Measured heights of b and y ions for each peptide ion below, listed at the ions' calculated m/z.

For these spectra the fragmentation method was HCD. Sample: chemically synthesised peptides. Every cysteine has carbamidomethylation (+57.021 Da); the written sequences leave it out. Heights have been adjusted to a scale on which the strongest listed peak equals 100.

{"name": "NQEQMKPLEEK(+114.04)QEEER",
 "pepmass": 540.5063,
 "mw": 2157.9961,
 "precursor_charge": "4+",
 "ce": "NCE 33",
 "msms": [
  {"mz": 562.247, "int": 100, "label": "y4"},
  {"mz": 700.836, "int": 90, "label": "y10^2"},
  {"mz": 690.305, "int": 78, "label": "y5"},
  {"mz": 433.204, "int": 49, "label": "y3"},
  {"mz": 304.162, "int": 47, "label": "y2"},
  {"mz": 175.119, "int": 28, "label": "y1"},
  {"mz": 243.109, "int": 25, "label": "b2"},
  {"mz": 652.310, "int": 20, "label": "y9^2"},
  {"mz": 466.725, "int": 18, "label": "y6^2"},
  {"mz": 531.247, "int": 17, "label": "y7^2"},
  {"mz": 932.443, "int": 17, "label": "y6"},
  {"mz": 764.884, "int": 15, "label": "y11^2"},
  {"mz": 595.768, "int": 10, "label": "y8^2"},
  {"mz": 1061.486, "int": 10, "label": "y7"},
  {"mz": 1190.528, "int": 10, "label": "y8"},
  {"mz": 510.258, "int": 9, "label": "y11^3"},
  {"mz": 830.404, "int": 9, "label": "y12^2"}
]}

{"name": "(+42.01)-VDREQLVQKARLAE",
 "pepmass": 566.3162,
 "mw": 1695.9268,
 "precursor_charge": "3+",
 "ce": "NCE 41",
 "msms": [
  {"mz": 670.315, "int": 100, "label": "b5"},
  {"mz": 687.415, "int": 73, "label": "y6"},
  {"mz": 815.473, "int": 62, "label": "y7"},
  {"mz": 783.400, "int": 59, "label": "b6"},
  {"mz": 559.320, "int": 56, "label": "y5"},
  {"mz": 542.257, "int": 21, "label": "b4"},
  {"mz": 148.060, "int": 17, "label": "y1"},
  {"mz": 914.542, "int": 17, "label": "y8"},
  {"mz": 778.431, "int": 14, "label": "y13^2"},
  {"mz": 413.214, "int": 13, "label": "b3"},
  {"mz": 488.283, "int": 13, "label": "y4"},
  {"mz": 882.468, "int": 10, "label": "b7"},
  {"mz": 720.918, "int": 7, "label": "y12^2"},
  {"mz": 219.098, "int": 4, "label": "y2"},
  {"mz": 332.182, "int": 4, "label": "y3"},
  {"mz": 344.211, "int": 3, "label": "y6^2"},
  {"mz": 335.661, "int": 2, "label": "b5^2"}
]}

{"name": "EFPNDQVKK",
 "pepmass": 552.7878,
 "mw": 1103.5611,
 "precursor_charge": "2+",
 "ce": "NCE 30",
 "msms": [
  {"mz": 414.732, "int": 100, "label": "y7^2"},
  {"mz": 828.457, "int": 69, "label": "y7"},
  {"mz": 147.113, "int": 13, "label": "y1"},
  {"mz": 731.405, "int": 13, "label": "y6"},
  {"mz": 277.118, "int": 8, "label": "b2"},
  {"mz": 488.267, "int": 8, "label": "y8^2"},
  {"mz": 617.362, "int": 7, "label": "y5"},
  {"mz": 275.208, "int": 6, "label": "y2"},
  {"mz": 502.335, "int": 5, "label": "y4"},
  {"mz": 374.276, "int": 2, "label": "y3"},
  {"mz": 366.206, "int": 1, "label": "y6^2"}
]}

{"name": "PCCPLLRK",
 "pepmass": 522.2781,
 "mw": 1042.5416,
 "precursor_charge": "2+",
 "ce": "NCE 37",
 "msms": [
  {"mz": 626.435, "int": 100, "label": "y5"},
  {"mz": 946.496, "int": 77, "label": "y7"},
  {"mz": 786.465, "int": 76, "label": "y6"},
  {"mz": 258.091, "int": 52, "label": "b2"},
  {"mz": 418.121, "int": 15, "label": "b3"},
  {"mz": 473.752, "int": 11, "label": "y7^2"},
  {"mz": 393.736, "int": 6, "label": "y6^2"},
  {"mz": 416.298, "int": 6, "label": "y3"},
  {"mz": 147.113, "int": 5, "label": "y1"},
  {"mz": 303.214, "int": 5, "label": "y2"},
  {"mz": 529.382, "int": 5, "label": "y4"},
  {"mz": 313.721, "int": 3, "label": "y5^2"},
  {"mz": 449.225, "int": 3, "label": "b7^2"},
  {"mz": 628.258, "int": 2, "label": "b5"}
]}

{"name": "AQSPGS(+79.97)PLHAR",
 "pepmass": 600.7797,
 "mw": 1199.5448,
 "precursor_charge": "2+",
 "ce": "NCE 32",
 "msms": [
  {"mz": 200.103, "int": 100, "label": "b2"},
  {"mz": 593.352, "int": 93, "label": "y5"},
  {"mz": 457.716, "int": 84, "label": "y8^2"},
  {"mz": 914.424, "int": 62, "label": "y8"},
  {"mz": 287.135, "int": 46, "label": "b3"},
  {"mz": 501.232, "int": 43, "label": "y9^2"},
  {"mz": 1001.456, "int": 43, "label": "y9"},
  {"mz": 383.215, "int": 33, "label": "y3"},
  {"mz": 175.119, "int": 27, "label": "y1"},
  {"mz": 246.156, "int": 15, "label": "y2"},
  {"mz": 380.679, "int": 10, "label": "y6^2"},
  {"mz": 818.344, "int": 10, "label": "b8"}
]}

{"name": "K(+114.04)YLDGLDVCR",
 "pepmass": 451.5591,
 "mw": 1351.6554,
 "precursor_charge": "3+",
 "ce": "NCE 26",
 "msms": [
  {"mz": 549.245, "int": 100, "label": "y4"},
  {"mz": 691.341, "int": 55, "label": "b5"},
  {"mz": 434.218, "int": 36, "label": "y3"},
  {"mz": 335.150, "int": 29, "label": "y2"},
  {"mz": 406.208, "int": 8, "label": "b2"},
  {"mz": 804.425, "int": 8, "label": "b6"},
  {"mz": 519.293, "int": 7, "label": "b3"},
  {"mz": 834.377, "int": 7, "label": "y7"},
  {"mz": 919.452, "int": 7, "label": "b7"},
  {"mz": 634.320, "int": 6, "label": "b4"},
  {"mz": 719.350, "int": 6, "label": "y6"},
  {"mz": 217.613, "int": 5, "label": "y3^2"},
  {"mz": 275.126, "int": 5, "label": "y4^2"},
  {"mz": 175.119, "int": 4, "label": "y1"},
  {"mz": 662.329, "int": 3, "label": "y5"},
  {"mz": 331.668, "int": 2, "label": "y5^2"},
  {"mz": 136.074, "int": 1, "label": "imm. Y"},
  {"mz": 346.174, "int": 1, "label": "b5^2"},
  {"mz": 460.230, "int": 1, "label": "b7^2"}
]}

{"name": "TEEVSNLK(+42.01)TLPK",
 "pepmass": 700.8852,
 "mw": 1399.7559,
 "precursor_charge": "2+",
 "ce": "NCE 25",
 "msms": [
  {"mz": 942.562, "int": 100, "label": "y8"},
  {"mz": 360.140, "int": 63, "label": "b3"},
  {"mz": 231.098, "int": 59, "label": "b2"},
  {"mz": 244.166, "int": 52, "label": "y2"},
  {"mz": 1170.673, "int": 50, "label": "y10"},
  {"mz": 1041.630, "int": 40, "label": "y9"},
  {"mz": 628.403, "int": 28, "label": "y5"},
  {"mz": 855.530, "int": 24, "label": "y7"},
  {"mz": 459.209, "int": 23, "label": "b4"},
  {"mz": 458.297, "int": 18, "label": "y4"},
  {"mz": 741.487, "int": 14, "label": "y6"},
  {"mz": 357.250, "int": 13, "label": "y3"},
  {"mz": 585.840, "int": 12, "label": "y10^2"},
  {"mz": 773.368, "int": 6, "label": "b7"},
  {"mz": 1157.605, "int": 6, "label": "b10"},
  {"mz": 546.241, "int": 5, "label": "b5"},
  {"mz": 1044.521, "int": 4, "label": "b9"},
  {"mz": 147.113, "int": 3, "label": "y1"},
  {"mz": 471.785, "int": 2, "label": "y8^2"},
  {"mz": 650.361, "int": 2, "label": "y11^2"},
  {"mz": 660.284, "int": 2, "label": "b6"},
  {"mz": 521.319, "int": 1, "label": "y9^2"}
]}

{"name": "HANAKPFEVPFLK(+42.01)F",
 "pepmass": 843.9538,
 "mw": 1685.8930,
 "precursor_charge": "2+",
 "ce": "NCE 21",
 "msms": [
  {"mz": 761.414, "int": 100, "label": "b13^2"},
  {"mz": 994.510, "int": 32, "label": "b9"},
  {"mz": 693.397, "int": 29, "label": "y5"},
  {"mz": 336.192, "int": 17, "label": "y2"},
  {"mz": 1351.716, "int": 15, "label": "b12"},
  {"mz": 676.362, "int": 14, "label": "b12^2"},
  {"mz": 209.103, "int": 9, "label": "b2"},
  {"mz": 522.278, "int": 7, "label": "b5"},
  {"mz": 1478.804, "int": 7, "label": "y12"},
  {"mz": 1165.629, "int": 6, "label": "y9"},
  {"mz": 449.276, "int": 5, "label": "y3"},
  {"mz": 792.465, "int": 4, "label": "y6"},
  {"mz": 895.442, "int": 4, "label": "b8"},
  {"mz": 1238.632, "int": 4, "label": "b11"},
  {"mz": 394.183, "int": 2, "label": "b4"},
  {"mz": 1364.761, "int": 2, "label": "y11"},
  {"mz": 619.819, "int": 1, "label": "b11^2"},
  {"mz": 766.399, "int": 1, "label": "b7"},
  {"mz": 1293.724, "int": 1, "label": "y10"},
  {"mz": 1549.841, "int": 1, "label": "y13"}
]}

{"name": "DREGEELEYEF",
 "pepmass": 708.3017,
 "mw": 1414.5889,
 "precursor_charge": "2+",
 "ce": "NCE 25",
 "msms": [
  {"mz": 958.404, "int": 100, "label": "y7"},
  {"mz": 1121.475, "int": 49, "label": "b9"},
  {"mz": 166.086, "int": 37, "label": "y1"},
  {"mz": 829.369, "int": 28, "label": "b7"},
  {"mz": 1250.517, "int": 25, "label": "b10"},
  {"mz": 561.241, "int": 19, "label": "b9^2"},
  {"mz": 479.709, "int": 18, "label": "b8^2"},
  {"mz": 716.285, "int": 14, "label": "b6"},
  {"mz": 295.129, "int": 13, "label": "y2"},
  {"mz": 458.199, "int": 13, "label": "b4"},
  {"mz": 625.762, "int": 10, "label": "b10^2"},
  {"mz": 587.242, "int": 8, "label": "b5"},
  {"mz": 415.188, "int": 5, "label": "b7^2"},
  {"mz": 272.135, "int": 2, "label": "b2"},
  {"mz": 700.319, "int": 1, "label": "y5"}
]}

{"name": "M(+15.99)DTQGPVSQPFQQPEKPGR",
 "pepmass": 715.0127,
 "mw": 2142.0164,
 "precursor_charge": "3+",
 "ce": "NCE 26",
 "msms": [
  {"mz": 826.431, "int": 100, "label": "y15^2"},
  {"mz": 797.920, "int": 51, "label": "y14^2"},
  {"mz": 592.315, "int": 32, "label": "y10^2"},
  {"mz": 263.070, "int": 31, "label": "b2"},
  {"mz": 699.860, "int": 25, "label": "y12^2"},
  {"mz": 890.460, "int": 25, "label": "y16^2"},
  {"mz": 683.383, "int": 21, "label": "y6"},
  {"mz": 940.984, "int": 21, "label": "y17^2"},
  {"mz": 1183.622, "int": 16, "label": "y10"},
  {"mz": 364.117, "int": 13, "label": "b3"},
  {"mz": 329.193, "int": 12, "label": "y3"},
  {"mz": 492.176, "int": 9, "label": "b4"},
  {"mz": 549.197, "int": 8, "label": "b5"},
  {"mz": 811.442, "int": 8, "label": "y7"},
  {"mz": 998.498, "int": 7, "label": "y18^2"},
  {"mz": 342.195, "int": 6, "label": "y6^2"},
  {"mz": 656.344, "int": 5, "label": "y11^2"},
  {"mz": 960.409, "int": 5, "label": "b9"},
  {"mz": 745.319, "int": 4, "label": "b7"},
  {"mz": 749.394, "int": 4, "label": "y13^2"},
  {"mz": 939.501, "int": 4, "label": "y8"},
  {"mz": 457.288, "int": 3, "label": "y4"},
  {"mz": 470.254, "int": 3, "label": "y8^2"},
  {"mz": 175.119, "int": 2, "label": "y1"},
  {"mz": 1086.569, "int": 2, "label": "y9"},
  {"mz": 1398.712, "int": 2, "label": "y12"},
  {"mz": 586.331, "int": 1, "label": "y5"},
  {"mz": 1204.530, "int": 1, "label": "b11"}
]}